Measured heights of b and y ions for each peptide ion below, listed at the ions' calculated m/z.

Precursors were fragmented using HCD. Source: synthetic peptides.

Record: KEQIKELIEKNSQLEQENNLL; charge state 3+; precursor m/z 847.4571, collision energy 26
132.1019 19 y_1
245.1860 35 y_2
499.2875 10 b_4
556.3215 11 b_9²⁺
730.3730 10 y_6
784.9358 38 b_13²⁺
836.4310 19 y_14²⁺
841.4778 60 b_14²⁺
869.5091 12 b_7
905.9991 75 b_15²⁺
970.0284 47 b_16²⁺
982.5931 19 b_8
1034.5497 44 b_17²⁺
1091.5712 37 b_18²⁺
1111.6357 16 b_9
1148.5927 100 b_19²⁺

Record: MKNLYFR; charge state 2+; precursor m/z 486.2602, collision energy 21
175.1190 3 y_1
260.1427 33 b_2
322.1874 5 y_2
356.6925 1 y_5²⁺
374.1856 8 b_3
420.7400 28 y_6²⁺
485.2507 21 y_3
487.2697 7 b_4
598.3348 17 y_4
650.3331 2 b_5
712.3777 100 y_5
797.4014 2 b_6
840.4727 10 y_6

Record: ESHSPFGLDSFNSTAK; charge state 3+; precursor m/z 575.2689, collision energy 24
147.1128 6 y_1
217.0819 1 b_2
218.1499 5 y_2
260.6399 1 y_5²⁺
269.6164 1 b_5²⁺
319.1976 4 y_3
334.1741 5 y_6²⁺
343.1506 2 b_6²⁺
354.1408 3 b_3
371.6614 7 b_7²⁺
377.6901 11 y_7²⁺
406.2296 11 y_4
428.2034 14 b_8²⁺
435.2036 9 y_8²⁺
441.1729 13 b_4
485.7169 25 b_9²⁺
491.7456 5 y_9²⁺
520.2725 43 y_5
529.2329 7 b_10²⁺
538.2256 2 b_5
602.7671 1 b_11²⁺
642.3170 1 y_12²⁺
659.7886 1 b_12²⁺
667.3409 45 y_6
685.2940 19 b_6
742.3155 64 b_7
754.3624 67 y_14²⁺
754.3730 67 y_7
855.3995 20 b_8
869.4000 100 y_8
970.4265 9 b_9
982.4840 4 y_9
1039.5055 6 y_10
1057.4585 4 b_10

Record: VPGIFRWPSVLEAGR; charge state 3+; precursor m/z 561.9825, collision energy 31
175.1190 1 y_1
197.1284 5 b_2
232.1404 1 y_2
254.1499 2 b_3
273.1557 2 y_5²⁺
303.1775 7 y_3
367.2340 1 b_4
414.7323 2 y_8²⁺
428.7451 1 b_7²⁺
432.2201 9 y_4
507.7720 1 y_9²⁺
520.7874 5 b_9²⁺
545.3042 13 y_5
570.3217 1 b_10²⁺
585.8226 4 y_10²⁺
644.3726 4 y_6
659.3568 30 y_11²⁺
715.8988 16 y_12²⁺
726.9036 1 b_13²⁺
731.4046 4 y_7
744.4095 100 y_13²⁺
792.9359 47 y_14²⁺
828.4574 4 y_8
856.4828 1 b_7
1014.5367 2 y_9
1040.5676 4 b_9
1139.6360 1 b_10

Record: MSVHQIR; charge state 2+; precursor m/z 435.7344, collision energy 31
175.1190 24 y_1
219.0798 23 b_2
277.1639 90 y_4²⁺
288.2030 11 y_2
326.6981 39 y_5²⁺
370.2141 46 y_6²⁺
416.2616 51 y_3
455.2071 6 b_4
553.3205 100 y_4
583.2657 4 b_5
652.3889 40 y_5
739.4210 74 y_6

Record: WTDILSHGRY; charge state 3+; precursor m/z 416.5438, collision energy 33
182.0812 25 y_1
266.6350 28 y_4²⁺
288.1343 2 b_2
310.1510 14 y_5²⁺
338.1823 4 y_2
366.6930 18 y_6²⁺
395.2037 43 y_3
403.1612 2 b_3
423.2350 10 y_7²⁺
480.7485 7 y_8²⁺
516.2453 2 b_4
531.2723 9 y_9²⁺
532.2626 43 y_4
619.2947 100 y_5
732.3787 54 y_6
845.4628 10 y_7
960.4897 4 y_8